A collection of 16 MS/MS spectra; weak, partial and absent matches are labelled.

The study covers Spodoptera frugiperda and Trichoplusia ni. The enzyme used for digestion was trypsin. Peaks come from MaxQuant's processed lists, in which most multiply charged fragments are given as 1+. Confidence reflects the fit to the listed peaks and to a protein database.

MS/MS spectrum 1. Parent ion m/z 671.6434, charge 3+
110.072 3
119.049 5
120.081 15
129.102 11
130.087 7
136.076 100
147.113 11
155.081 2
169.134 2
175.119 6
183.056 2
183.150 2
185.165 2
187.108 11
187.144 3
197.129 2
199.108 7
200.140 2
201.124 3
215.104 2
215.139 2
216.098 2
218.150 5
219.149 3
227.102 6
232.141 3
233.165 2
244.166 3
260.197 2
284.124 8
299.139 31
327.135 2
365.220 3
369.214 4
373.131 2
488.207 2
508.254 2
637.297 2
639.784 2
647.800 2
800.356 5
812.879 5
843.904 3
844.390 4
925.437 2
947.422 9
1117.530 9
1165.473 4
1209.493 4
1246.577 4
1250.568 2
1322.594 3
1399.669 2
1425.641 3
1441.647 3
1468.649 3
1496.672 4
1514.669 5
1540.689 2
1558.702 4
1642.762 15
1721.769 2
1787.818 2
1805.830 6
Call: YYGGESASITPLEELFAK + a calcium ion in place of two protons (+37.947 Da) (site open), 40%
Fragment matches: 147.113: y1 +K | 218.150: y2 +A | 365.220: y3 +F | 843.904: y16^2+ | 925.437: y17^2+ +Y | 327.135: b2 +YY | 129.102: y1-H2O | 130.087: y1-NH3 | 200.140: y2-H2O | 201.124: y2-NH3 | 299.139: a2 | 187.144: int IT-CO | 197.129: int IT-H2O | 199.108: int TP | 215.139: int IT | 120.081: imm F | 136.076: imm Y

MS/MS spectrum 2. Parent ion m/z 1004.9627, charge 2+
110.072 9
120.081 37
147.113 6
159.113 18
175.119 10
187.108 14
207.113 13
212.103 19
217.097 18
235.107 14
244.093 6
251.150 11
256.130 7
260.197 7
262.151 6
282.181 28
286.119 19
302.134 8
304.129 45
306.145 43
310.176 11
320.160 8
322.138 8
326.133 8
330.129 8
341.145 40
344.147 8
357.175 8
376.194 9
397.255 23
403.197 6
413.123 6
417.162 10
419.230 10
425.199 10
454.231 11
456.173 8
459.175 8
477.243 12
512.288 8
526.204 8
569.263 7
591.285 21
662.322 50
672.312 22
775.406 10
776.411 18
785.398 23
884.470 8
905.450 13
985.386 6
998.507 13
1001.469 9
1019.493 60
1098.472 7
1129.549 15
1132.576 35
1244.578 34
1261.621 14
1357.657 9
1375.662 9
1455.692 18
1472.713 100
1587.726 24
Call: FSSVDDIDMNVLC(cam)DHLK at M+1, 99%
Fragment matches: 147.113: y1 +K | 260.197: y2 +L | 397.255: y3 +H | 512.288: y4 +D | 672.312: y5 +C(cam) | 785.398: y6 +L | 884.470: y7 +V | 998.507: y8 +N | 1129.549: y9 +M | 1244.578: y10 +D | 1357.657: y11 +I | 1587.726: y13 +DD | 235.107: b2 +FS | 322.138: b3 +S | 217.097: b2-H2O | 304.129: b3-H2O | 403.197: b4-H2O | 207.113: a2 | 159.113: int SV-CO | 187.108: int SV | 251.150: int HL | 302.134: int SVD | 330.129: int VDD | 344.147: int DDI | 413.123: int C(cam)DH | 417.162: int SVDD | 459.175: int DDID | 526.204: int LC(cam)DH | 110.072: imm H | 120.081: imm F

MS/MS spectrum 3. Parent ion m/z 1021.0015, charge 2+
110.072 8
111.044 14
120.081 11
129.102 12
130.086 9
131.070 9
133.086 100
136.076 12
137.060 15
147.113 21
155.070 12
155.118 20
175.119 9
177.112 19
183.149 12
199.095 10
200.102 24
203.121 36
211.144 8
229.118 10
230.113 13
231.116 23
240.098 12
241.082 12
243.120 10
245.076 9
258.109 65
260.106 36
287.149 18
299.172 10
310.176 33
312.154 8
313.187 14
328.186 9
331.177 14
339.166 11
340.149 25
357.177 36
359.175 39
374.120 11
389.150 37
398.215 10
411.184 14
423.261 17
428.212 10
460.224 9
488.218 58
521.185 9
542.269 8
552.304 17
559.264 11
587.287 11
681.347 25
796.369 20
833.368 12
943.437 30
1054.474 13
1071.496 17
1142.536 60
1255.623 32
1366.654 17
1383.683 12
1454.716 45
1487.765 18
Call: VMQEVAQLAQFDEELYK, 99%
Fragment matches: 147.113: y1 +K | 310.176: y2 +Y | 423.261: y3 +L | 552.304: y4 +E | 681.347: y5 +E | 796.369: y6 +D | 943.437: y7 +F | 1071.496: y8 +Q | 1142.536: y9 +A | 1255.623: y10 +L | 1383.683: y11 +Q | 1454.716: y12 +A | 231.116: b2 +VM | 359.175: b3 +Q | 488.218: b4 +E | 587.287: b5 +V | 129.102: y1-H2O | 130.086: y1-NH3 | 1054.474: y8-NH3 | 1366.654: y11-NH3 | 203.121: a2 | 331.177: a3 | 460.224: a4 | 200.102: int AQ | 229.118: int EV | 230.113: int QE-CO | 240.098: int QE-H2O | 245.076: int DE | 258.109: int QE | 260.106: int MQ | 299.172: int VAQ | 313.187: int AQL | 339.166: int QEV-H2O | 357.177: int QEV | 374.120: int DEE | 389.150: int MQE | 428.212: int QEVA | 521.185: int FDEE | 120.081: imm F | 136.076: imm Y

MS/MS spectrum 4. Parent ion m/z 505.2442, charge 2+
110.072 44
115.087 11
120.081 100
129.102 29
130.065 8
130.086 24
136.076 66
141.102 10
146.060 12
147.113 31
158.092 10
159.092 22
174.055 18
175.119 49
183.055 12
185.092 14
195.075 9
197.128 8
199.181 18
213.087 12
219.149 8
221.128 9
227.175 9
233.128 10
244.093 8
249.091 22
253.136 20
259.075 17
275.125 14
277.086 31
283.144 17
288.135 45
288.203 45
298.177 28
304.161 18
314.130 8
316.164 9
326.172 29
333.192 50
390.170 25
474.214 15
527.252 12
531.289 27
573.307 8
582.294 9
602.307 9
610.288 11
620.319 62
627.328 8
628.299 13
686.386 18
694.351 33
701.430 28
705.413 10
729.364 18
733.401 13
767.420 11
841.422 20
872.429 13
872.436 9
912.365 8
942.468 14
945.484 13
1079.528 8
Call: M(ox)ELPW(kyn)WK, 90%
Fragment matches: 147.113: y1 +K | 333.192: y2 +W | 620.319: y4 +PW(kyn) | 733.401: y5 +L | 277.086: b2 +M(ox)E | 390.170: b3 +L | 129.102: y1-H2O | 130.086: y1-NH3 | 316.164: y2-NH3 | 602.307: y4-H2O | 213.087: b2-CH4SO | 259.075: b2-H2O | 326.172: b3-CH4SO | 249.091: a2 | 474.214: int PW(kyn)W | 159.092: imm W

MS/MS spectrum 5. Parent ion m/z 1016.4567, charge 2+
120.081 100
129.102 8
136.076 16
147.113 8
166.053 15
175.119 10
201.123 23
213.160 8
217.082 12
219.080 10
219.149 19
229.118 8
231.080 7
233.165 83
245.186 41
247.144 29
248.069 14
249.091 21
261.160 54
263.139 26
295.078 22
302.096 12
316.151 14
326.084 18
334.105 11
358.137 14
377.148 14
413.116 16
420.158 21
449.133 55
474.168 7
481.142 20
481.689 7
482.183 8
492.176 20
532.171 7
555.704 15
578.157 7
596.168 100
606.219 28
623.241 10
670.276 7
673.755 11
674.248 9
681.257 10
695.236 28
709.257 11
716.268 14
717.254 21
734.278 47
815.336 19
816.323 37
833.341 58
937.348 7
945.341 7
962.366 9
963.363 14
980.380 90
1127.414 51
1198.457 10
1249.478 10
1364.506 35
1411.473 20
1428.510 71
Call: M(ox)TQDNQVMM(diox)ADDIVFLI, 55% or M(ox)TQDNQVM(diox)MADDIVFLI, 35%
Fragment matches, taking the likeliest candidate: 245.186: y2 +LI | 249.091: b2 +M(ox)T | 377.148: b3 +Q | 492.176: b4 +D | 606.219: b5 +N | 734.278: b6 +Q | 833.341: b7 +V | 1127.414: b9 +MM(diox) | 1198.457: b10 +A | 1428.510: b12 +DD | 231.080: b2-H2O | 474.168: b4-H2O | 670.276: b6-CH4SO | 716.268: b6-H2O | 717.254: b6-NH3 | 815.336: b7-H2O | 816.323: b7-NH3 | 1249.478: b11-CH4SO | 1364.506: b12-CH4SO | 1411.473: b12-NH3 | 302.096: int ADD | 358.137: int QDN | 481.142: int MM(diox)AD | 120.081: imm F

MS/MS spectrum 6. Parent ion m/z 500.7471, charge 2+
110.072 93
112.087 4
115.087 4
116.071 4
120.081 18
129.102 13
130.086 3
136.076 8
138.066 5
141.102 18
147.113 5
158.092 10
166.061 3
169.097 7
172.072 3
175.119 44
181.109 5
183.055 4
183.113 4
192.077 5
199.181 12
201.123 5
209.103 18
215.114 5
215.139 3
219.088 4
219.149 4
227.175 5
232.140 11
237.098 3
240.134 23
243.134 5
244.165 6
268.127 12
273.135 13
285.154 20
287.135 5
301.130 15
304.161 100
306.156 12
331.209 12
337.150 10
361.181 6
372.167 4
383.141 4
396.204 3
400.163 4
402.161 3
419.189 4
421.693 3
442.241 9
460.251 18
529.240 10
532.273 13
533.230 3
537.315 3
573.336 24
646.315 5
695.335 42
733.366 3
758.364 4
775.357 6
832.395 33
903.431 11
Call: PAHYLDER, 99%
Fragment matches: 175.119: y1 +R | 304.161: y2 +E | 419.189: y3 +D | 532.273: y4 +L | 695.335: y5 +Y | 832.395: y6 +H | 903.431: y7 +A | 169.097: b2 +PA | 306.156: b3 +H | 158.092: y1-NH3 | 287.135: y2-NH3 | 402.161: y3-NH3 | 141.102: a2 | 181.109: int AH-CO | 209.103: int AH | 273.135: int HY-CO | 301.130: int HY | 372.167: int AHY | 529.240: int HYLD | 110.072: imm H | 112.087: imm R-NH3 | 136.076: imm Y

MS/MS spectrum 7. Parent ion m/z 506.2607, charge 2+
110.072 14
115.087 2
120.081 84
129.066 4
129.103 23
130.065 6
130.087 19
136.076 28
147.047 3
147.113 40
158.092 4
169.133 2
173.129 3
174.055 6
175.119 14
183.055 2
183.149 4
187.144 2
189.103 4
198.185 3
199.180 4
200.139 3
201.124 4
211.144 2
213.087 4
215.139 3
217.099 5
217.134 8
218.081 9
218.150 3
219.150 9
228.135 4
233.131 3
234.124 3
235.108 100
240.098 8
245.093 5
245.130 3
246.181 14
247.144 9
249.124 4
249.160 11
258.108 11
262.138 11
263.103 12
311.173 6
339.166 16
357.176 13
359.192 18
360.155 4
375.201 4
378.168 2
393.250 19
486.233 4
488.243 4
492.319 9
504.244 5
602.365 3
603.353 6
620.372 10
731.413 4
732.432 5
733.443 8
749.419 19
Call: N(deam)FEQVFVK, 99%
Fragment matches: 147.113: y1 +K | 246.181: y2 +V | 393.250: y3 +F | 492.319: y4 +V | 620.372: y5 +Q | 749.419: y6 +E | 263.103: b2 +N(deam)F | 129.103: y1-H2O | 130.087: y1-NH3 | 603.353: y5-NH3 | 731.413: y6-H2O | 245.093: b2-H2O | 235.108: a2 | 200.139: int QV-CO | 219.150: int VF-CO | 228.135: int QV | 240.098: int EQ-H2O | 247.144: int VF | 258.108: int EQ | 339.166: int EQV-H2O | 357.176: int EQV | 375.201: int QVF | 504.244: int FEQV | 120.081: imm F

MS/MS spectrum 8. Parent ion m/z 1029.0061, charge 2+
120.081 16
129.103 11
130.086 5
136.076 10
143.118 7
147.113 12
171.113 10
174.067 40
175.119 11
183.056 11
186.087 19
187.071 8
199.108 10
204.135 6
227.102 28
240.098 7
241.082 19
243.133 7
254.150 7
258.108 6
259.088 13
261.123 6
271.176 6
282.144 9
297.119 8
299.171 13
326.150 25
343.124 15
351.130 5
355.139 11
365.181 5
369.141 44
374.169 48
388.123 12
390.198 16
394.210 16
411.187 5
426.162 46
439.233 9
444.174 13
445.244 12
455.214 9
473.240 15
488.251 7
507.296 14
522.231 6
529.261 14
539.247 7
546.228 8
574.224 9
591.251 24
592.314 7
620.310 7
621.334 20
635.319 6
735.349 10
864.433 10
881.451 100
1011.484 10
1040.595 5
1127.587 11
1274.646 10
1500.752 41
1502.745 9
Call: EEQGLPEFVFPYNLGW(kyn)K, 90%
Fragment matches: 147.113: y1 +K | 394.210: y3 +GW(kyn) | 507.296: y4 +L | 621.334: y5 +N | 881.451: y7 +PY | 1127.587: y9 +VF | 1274.646: y10 +F | 1500.752: y12 +PE | 259.088: b2 +EE | 444.174: b4 +QG | 129.103: y1-H2O | 130.086: y1-NH3 | 864.433: y7-NH3 | 241.082: b2-H2O | 369.141: b3-H2O | 426.162: b4-H2O | 539.247: b5-H2O | 1011.484: b9-H2O | 143.118: int GL-CO | 171.113: int GL | 186.087: int QG | 199.108: int PE-CO | 227.102: int PE | 240.098: int EQ-H2O | 258.108: int EQ | 261.123: int PY | 299.171: int QGL | 374.169: int PEF | 473.240: int PEFV | 488.251: int PYNL | 522.231: int FPYN | 620.310: int PEFVF | 735.349: int PYNLGW(kyn) | 120.081: imm F | 136.076: imm Y

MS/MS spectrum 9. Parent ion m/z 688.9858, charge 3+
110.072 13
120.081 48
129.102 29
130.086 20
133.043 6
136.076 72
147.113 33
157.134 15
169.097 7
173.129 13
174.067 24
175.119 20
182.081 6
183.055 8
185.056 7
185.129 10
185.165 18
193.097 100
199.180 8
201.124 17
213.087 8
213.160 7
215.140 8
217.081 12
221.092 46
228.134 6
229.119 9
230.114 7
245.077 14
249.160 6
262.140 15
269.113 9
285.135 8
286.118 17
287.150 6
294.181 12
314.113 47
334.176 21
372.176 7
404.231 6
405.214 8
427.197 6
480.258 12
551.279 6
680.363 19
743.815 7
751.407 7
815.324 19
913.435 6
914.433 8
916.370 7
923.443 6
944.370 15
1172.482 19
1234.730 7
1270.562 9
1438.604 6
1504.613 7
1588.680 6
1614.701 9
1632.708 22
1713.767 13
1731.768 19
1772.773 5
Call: GYLVTQDELDQTLEQFK with a calcium ion in place of two protons (+37.947 Da); the site is not settled, 90%
Fragment matches: 147.113: y1 +K | 294.181: y2 +F | 551.279: y4 +EQ | 1632.708: y13 | 1731.768: y14 +V | 221.092: b2 +GY | 334.176: b3 +L | 944.370: b8 | 1172.482: b10 +LD | 129.102: y1-H2O | 130.086: y1-NH3 | 404.231: y3-H2O | 405.214: y3-NH3 | 1270.562: y10-H2O | 1614.701: y13-H2O | 1713.767: y14-H2O | 193.097: a2 | 916.370: a8 | 173.129: int VT-CO | 185.165: int LV-CO | 201.124: int VT | 213.160: int LV | 215.140: int TL | 229.119: int LD | 230.114: int TQ | 120.081: imm F | 136.076: imm Y

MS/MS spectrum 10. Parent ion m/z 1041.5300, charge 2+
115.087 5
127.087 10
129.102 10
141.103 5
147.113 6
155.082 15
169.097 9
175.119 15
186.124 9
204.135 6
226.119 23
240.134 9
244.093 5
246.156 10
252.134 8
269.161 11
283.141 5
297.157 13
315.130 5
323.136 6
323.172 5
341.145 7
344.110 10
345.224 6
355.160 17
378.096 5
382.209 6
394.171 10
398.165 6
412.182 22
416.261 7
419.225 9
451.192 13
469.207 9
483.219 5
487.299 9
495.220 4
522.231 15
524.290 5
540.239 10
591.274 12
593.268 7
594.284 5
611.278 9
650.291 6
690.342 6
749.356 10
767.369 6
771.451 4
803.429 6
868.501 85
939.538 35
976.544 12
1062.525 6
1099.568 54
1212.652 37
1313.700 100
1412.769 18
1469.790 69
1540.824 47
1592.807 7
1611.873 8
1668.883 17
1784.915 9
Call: GPAADGAAGVTLC(cam)APGGAVAAVAR at M+2, 90%
Fragment matches: 175.119: y1 +R | 246.156: y2 +A | 345.224: y3 +V | 416.261: y4 +A | 487.299: y5 +A | 771.451: y9 | 868.501: y10 +P | 939.538: y11 +A | 1099.568: y12 +C(cam) | 1212.652: y13 +L | 1313.700: y14 +T | 1412.769: y15 +V | 1469.790: y16 +G | 1540.824: y17 +A | 1611.873: y18 +A | 1668.883: y19 +G | 155.082: b2 +GP | 226.119: b3 +A | 297.157: b4 +A | 412.182: b5 +D | 469.207: b6 +G | 540.239: b7 +A | 611.278: b8 +A | 767.369: b10 +GV | 394.171: b5-H2O | 451.192: b6-H2O | 522.231: b7-H2O | 593.268: b8-H2O | 650.291: b9-H2O | 749.356: b10-H2O | 127.087: a2 | 269.161: a4 | 141.103: int PA-CO | 169.097: int PA | 240.134: int PAA | 244.093: int ADG | 283.141: int APGG | 315.130: int AADG | 355.160: int PAAD | 382.209: int PGGAV | 483.219: int PAADGA

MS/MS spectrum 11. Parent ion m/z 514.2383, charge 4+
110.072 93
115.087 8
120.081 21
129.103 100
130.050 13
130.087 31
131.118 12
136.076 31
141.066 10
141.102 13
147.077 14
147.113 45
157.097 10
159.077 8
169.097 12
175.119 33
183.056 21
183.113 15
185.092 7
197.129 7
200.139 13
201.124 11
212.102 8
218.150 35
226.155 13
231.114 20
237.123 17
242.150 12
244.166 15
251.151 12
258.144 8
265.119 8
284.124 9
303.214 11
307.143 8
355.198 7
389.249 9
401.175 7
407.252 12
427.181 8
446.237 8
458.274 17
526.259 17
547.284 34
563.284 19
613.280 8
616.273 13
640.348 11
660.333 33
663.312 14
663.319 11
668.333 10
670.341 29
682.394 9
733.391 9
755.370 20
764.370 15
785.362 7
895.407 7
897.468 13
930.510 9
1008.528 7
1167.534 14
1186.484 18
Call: LDERPVASPADDKN(-nh3)DDDAK, 30%
Fragment matches: 147.113: y1 +K | 218.150: y2 +A | 1186.484: y11 | 129.103: y1-H2O | 130.087: y1-NH3 | 200.139: y2-H2O | 201.124: a2

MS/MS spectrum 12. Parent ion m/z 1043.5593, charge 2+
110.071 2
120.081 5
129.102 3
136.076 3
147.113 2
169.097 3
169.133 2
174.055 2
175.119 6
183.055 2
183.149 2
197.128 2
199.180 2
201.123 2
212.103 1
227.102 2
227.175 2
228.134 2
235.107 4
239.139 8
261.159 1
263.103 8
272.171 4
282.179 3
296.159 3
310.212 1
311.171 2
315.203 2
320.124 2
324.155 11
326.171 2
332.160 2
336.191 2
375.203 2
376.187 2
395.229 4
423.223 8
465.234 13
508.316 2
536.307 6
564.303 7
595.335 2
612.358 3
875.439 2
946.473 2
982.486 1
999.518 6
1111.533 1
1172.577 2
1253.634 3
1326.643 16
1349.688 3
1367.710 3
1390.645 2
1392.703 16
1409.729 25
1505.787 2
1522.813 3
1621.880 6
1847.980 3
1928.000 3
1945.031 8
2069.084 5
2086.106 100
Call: (fo)-IPPEVIPALENC(cam)LPSRPR, 90%
Fragment matches: 175.119: y1 +R | 272.171: y2 +P | 612.358: y5 +PSR | 999.518: y8 +NC(cam)L | 1409.729: y12 | 1522.813: y13 +I | 1621.880: y14 +V | 1847.980: y16 +PE | 1945.031: y17 +P | 239.139: b2 +(fo)-IP | 336.191: b3 +P | 465.234: b4 +E | 564.303: b5 +V | 595.335: y5-NH3 | 982.486: y8-NH3 | 1111.533: y9-NH3 | 1392.703: y12-NH3 | 1505.787: y13-NH3 | 1928.000: y17-NH3 | 536.307: a5 | 2086.106: parent | 282.179: int IPA | 310.212: int VIP | 324.155: int PPE | 326.171: int PEV | 423.223: int PPEV

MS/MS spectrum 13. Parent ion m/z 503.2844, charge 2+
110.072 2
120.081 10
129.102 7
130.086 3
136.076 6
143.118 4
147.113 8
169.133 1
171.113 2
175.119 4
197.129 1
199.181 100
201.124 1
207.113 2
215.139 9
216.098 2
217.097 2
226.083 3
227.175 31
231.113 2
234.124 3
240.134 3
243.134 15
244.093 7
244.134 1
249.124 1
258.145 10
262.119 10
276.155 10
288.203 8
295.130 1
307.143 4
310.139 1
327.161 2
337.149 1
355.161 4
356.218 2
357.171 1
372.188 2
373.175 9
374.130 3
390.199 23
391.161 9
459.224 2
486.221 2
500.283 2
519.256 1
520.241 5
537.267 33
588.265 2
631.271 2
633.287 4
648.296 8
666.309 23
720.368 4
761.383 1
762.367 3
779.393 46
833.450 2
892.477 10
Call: LLLEFNEK, 99%
Fragment matches: 147.113: y1 +K | 276.155: y2 +E | 390.199: y3 +N | 537.267: y4 +F | 666.309: y5 +E | 779.393: y6 +L | 892.477: y7 +L | 227.175: b2 +LL | 129.102: y1-H2O | 130.086: y1-NH3 | 258.145: y2-H2O | 372.188: y3-H2O | 373.175: y3-NH3 | 519.256: y4-H2O | 520.241: y4-NH3 | 648.296: y5-H2O | 761.383: y6-H2O | 762.367: y6-NH3 | 199.181: a2 | 215.139: int LE-CO | 216.098: int NE-CO | 226.083: int NE-H2O | 234.124: int FN-CO | 243.134: int LE | 244.093: int NE | 262.119: int FN | 356.218: int LLE | 391.161: int EFN | 120.081: imm F

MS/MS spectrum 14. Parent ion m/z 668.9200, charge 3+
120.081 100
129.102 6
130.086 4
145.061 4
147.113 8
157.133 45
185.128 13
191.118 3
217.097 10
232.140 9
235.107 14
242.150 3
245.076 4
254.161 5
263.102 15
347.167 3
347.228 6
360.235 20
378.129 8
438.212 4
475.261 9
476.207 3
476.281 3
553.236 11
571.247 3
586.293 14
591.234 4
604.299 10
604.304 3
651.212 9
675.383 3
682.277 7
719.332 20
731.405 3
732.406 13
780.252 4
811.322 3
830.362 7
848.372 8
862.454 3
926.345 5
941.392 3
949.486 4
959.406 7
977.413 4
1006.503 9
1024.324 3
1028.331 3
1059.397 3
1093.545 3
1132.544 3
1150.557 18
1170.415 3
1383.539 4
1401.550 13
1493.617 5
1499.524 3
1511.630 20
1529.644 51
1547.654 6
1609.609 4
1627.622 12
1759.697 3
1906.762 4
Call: FDDPRS(ph)DDEEDEDGRK, 90%
Fragment matches: 147.113: y1 +K | 360.235: y3 +GR | 475.261: y4 +D | 604.304: y5 +E | 719.332: y6 +D | 848.372: y7 +E | 977.413: y8 +E | 1627.622: y13 | 263.102: b2 +FD | 378.129: b3 +D | 1028.331: b8 | 129.102: y1-H2O | 130.086: y1-NH3 | 586.293: y5-H2O | 830.362: y7-H2O | 959.406: y8-H2O | 1529.644: y13-H3PO4 | 1609.609: y13-H2O | 1759.697: y15-H3PO4 | 1059.397: b9-H3PO4 | 235.107: a2 | 245.076: int DE | 254.161: int PR | 651.212: int PRS(ph)DD | 780.252: int PRS(ph)DDE | 120.081: imm F

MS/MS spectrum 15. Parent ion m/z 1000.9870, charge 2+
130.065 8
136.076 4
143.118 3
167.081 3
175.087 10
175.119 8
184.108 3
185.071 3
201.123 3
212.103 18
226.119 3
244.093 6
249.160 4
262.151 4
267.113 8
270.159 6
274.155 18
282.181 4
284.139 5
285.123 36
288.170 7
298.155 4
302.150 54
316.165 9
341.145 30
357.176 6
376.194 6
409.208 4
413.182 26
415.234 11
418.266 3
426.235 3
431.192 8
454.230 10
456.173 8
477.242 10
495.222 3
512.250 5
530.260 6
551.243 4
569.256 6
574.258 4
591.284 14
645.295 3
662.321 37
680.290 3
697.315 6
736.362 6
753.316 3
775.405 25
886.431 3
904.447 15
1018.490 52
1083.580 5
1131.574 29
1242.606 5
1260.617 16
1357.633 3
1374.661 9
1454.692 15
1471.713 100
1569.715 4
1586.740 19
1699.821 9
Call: VW(ox)LDPNEINEIANTNSR, 75%
Fragment matches: 175.119: y1 +R | 262.151: y2 +S | 376.194: y3 +N | 477.242: y4 +T | 591.284: y5 +N | 662.321: y6 +A | 775.405: y7 +I | 904.447: y8 +E | 1018.490: y9 +N | 1131.574: y10 +I | 1260.617: y11 +E | 1374.661: y12 +N | 1471.713: y13 +P | 736.362: y13^2+ | 1586.740: y14 +D | 1699.821: y15 +L | 302.150: b2 +VW(ox) | 415.234: b3 +L | 530.260: b4 +D | 574.258: y5-NH3 | 645.295: y6-NH3 | 886.431: y8-H2O | 1242.606: y11-H2O | 1357.633: y12-NH3 | 1454.692: y13-NH3 | 1569.715: y14-NH3 | 284.139: b2-H2O | 512.250: b4-H2O | 274.155: a2 | 184.108: int PN-CO | 212.103: int PN | 244.093: int NE | 288.170: int W(ox)L-CO | 316.165: int W(ox)L | 341.145: int PNE | 357.176: int NEI | 431.192: int W(ox)LD | 454.230: int PNEI | 456.173: int DPNE | 697.315: int PNEINE

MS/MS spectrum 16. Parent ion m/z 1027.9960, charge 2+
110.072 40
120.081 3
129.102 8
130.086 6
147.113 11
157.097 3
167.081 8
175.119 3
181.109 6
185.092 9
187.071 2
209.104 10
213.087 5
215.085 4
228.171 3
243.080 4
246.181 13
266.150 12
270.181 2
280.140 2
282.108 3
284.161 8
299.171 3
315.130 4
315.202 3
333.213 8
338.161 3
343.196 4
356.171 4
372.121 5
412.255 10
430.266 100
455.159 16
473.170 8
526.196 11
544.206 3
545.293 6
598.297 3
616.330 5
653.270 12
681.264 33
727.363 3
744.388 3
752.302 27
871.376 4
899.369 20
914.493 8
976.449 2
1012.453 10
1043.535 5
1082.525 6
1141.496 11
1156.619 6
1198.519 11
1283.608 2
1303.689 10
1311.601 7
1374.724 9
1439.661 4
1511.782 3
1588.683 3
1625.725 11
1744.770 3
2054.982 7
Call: C(pyrocam)VETAHAFLEGLQADPSVK, 75%
Fragment matches: 147.113: y1 +K | 246.181: y2 +V | 333.213: y3 +S | 430.266: y4 +P | 545.293: y5 +D | 616.330: y6 +A | 744.388: y7 +Q | 914.493: y9 +GL | 1043.535: y10 +E | 1156.619: y11 +L | 1303.689: y12 +F | 1374.724: y13 +A | 1511.782: y14 +H | 243.080: b2 +C(pyrocam)V | 372.121: b3 +E | 473.170: b4 +T | 544.206: b5 +A | 681.264: b6 +H | 752.302: b7 +A | 899.369: b8 +F | 1012.453: b9 +L | 1141.496: b10 +E | 1198.519: b11 +G | 1311.601: b12 +L | 1439.661: b13 +Q | 1625.725: b15 +AD | 129.102: y1-H2O | 130.086: y1-NH3 | 228.171: y2-H2O | 315.202: y3-H2O | 412.255: y4-H2O | 727.363: y7-NH3 | 455.159: b4-H2O | 526.196: b5-H2O | 215.085: a2 | 653.270: a6 | 871.376: a8 | 1283.608: a12 | 2054.982: parent | 157.097: int PS-CO | 167.081: int PS-H2O | 181.109: int AH-CO | 185.092: int PS | 187.071: int EG | 209.104: int AH | 213.087: int DP | 266.150: int PSV-H2O | 280.140: int AHA | 284.161: int PSV | 299.171: int GLQ | 315.130: int QAD | 356.171: int HAF | 110.072: imm H | 120.081: imm F